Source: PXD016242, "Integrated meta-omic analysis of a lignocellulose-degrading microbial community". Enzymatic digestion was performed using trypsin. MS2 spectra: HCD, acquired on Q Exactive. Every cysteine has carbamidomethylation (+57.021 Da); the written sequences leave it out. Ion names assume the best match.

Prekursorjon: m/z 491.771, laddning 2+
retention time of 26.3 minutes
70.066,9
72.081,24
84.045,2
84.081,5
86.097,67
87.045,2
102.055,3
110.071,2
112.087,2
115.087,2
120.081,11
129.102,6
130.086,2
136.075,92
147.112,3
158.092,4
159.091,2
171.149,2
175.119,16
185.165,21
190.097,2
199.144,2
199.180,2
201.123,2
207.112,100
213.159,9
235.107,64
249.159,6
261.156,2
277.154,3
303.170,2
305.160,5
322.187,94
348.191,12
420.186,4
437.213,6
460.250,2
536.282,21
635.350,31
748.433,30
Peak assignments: y1 at 175.119, y2 at 322.187, y3 at 437.213, y4 at 536.282, y5 at 635.350, y6 at 748.433, b2 at 235.107, b3 at 348.191, y1-NH3 at 158.092, y2-NH3 at 305.160, y3-NH3 at 420.186, a2 at 207.112, int(VV-CO) at 171.149, int(IV-CO) at 185.165, int(VV) at 199.144, int(IV) at 213.159, int(YI-CO) at 249.159, int(YI) at 277.154, imm(V) at 72.081, imm(L/I) at 86.097, imm(R-NH3) at 112.087, imm(F) at 120.081, imm(Y) at 136.075
Likeliest peptide: AYIVVDFR (very strong)
Elemental formula: C47H71N11O12; Theoretical neutral mass: 981.5284 Da; Cleavages seen: 6 of 7; Taxon: Thermoclostridium stercorarium; Precursor neutral mass: 981.527 Da